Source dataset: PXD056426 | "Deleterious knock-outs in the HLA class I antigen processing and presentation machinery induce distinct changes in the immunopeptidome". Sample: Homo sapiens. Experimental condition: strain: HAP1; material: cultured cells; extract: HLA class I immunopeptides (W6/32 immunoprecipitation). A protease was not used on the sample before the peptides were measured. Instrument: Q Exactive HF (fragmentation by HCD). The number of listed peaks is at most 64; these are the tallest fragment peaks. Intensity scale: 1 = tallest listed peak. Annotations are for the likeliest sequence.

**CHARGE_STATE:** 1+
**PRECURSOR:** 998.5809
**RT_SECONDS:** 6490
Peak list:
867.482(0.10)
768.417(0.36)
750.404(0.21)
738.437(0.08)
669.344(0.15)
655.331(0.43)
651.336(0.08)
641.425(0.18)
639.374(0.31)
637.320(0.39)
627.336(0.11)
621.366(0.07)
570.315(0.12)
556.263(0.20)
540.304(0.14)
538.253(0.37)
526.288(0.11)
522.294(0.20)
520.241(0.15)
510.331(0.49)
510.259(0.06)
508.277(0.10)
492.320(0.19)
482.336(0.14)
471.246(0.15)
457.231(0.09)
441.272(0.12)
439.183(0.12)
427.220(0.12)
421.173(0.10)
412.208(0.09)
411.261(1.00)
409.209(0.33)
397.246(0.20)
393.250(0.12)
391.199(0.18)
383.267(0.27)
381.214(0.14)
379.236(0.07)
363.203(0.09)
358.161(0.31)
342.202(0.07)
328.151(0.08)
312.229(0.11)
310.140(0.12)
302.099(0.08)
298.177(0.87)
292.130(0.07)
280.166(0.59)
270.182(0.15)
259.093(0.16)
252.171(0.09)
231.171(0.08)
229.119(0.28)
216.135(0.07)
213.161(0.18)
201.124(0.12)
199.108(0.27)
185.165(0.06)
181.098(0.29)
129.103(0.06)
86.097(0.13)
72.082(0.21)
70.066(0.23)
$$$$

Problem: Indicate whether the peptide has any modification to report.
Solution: None to report.

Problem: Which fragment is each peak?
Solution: 411.261 is PTVL internal, 298.177 is PTV internal, 280.166 is PTV-H2O internal, 510.331 is PTVLV internal, 655.331 is b(6), 637.320 is b(6)-H2O, 538.253 is b(5)-H2O, 768.417 is b(7), 358.161 is b(3), 229.119 is b(2), 70.066 is immonium P, 750.404 is b(7)-H2O, 72.082 is immonium V, 556.263 is b(5), 213.161 is y(2)-H2O, 641.425 is y(6), 86.097 is immonium L/I, 201.124 is a(2), 427.220 is EPTV internal, 310.140 is EPT-H2O internal, 312.229 is VLV internal, 627.336 is a(6), 867.482 is b(8), 231.171 is y(2), 328.151 is EPT internal

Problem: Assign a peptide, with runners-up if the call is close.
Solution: VEEPTVLVL
ID confidence: near certain, 98%

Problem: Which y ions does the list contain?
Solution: y2 and y6.

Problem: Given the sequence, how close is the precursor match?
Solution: Calculated m/z 998.5768 implies an error of +4.1 ppm.